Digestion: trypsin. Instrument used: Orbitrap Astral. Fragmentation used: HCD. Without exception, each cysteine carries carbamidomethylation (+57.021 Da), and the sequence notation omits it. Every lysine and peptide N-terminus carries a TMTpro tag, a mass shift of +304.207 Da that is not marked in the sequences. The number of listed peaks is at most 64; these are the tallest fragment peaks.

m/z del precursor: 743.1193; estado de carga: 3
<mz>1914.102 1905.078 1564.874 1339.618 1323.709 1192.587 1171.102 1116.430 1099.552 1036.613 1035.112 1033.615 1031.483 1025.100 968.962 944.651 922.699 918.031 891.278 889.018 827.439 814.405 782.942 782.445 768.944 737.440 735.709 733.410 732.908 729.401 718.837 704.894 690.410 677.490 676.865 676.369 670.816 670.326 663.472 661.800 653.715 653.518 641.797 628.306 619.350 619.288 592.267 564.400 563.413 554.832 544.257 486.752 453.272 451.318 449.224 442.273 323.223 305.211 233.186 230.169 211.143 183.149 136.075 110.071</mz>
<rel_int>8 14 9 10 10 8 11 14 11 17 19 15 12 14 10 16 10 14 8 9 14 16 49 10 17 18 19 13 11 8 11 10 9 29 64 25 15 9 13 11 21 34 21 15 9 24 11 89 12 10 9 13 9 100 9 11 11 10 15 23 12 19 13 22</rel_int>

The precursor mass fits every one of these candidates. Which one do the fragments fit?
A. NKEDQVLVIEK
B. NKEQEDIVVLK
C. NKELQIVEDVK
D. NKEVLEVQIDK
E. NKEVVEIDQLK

B, NKEQEDIVVLK.

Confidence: 99%
Peak annotations: [(305.211, "cleaved tag"), (451.318, "y1"), (554.832, "b4²⁺"), (564.400, "y2"), (619.350, "b5²⁺"), (663.472, "y3"), (676.865, "b6²⁺"), (690.410, "int(KEQ)"), (733.410, "b7²⁺"), (737.440, "p-NH3³⁺"), (782.942, "b8²⁺"), (889.018, "b10²⁺"), (1564.874, "b8")]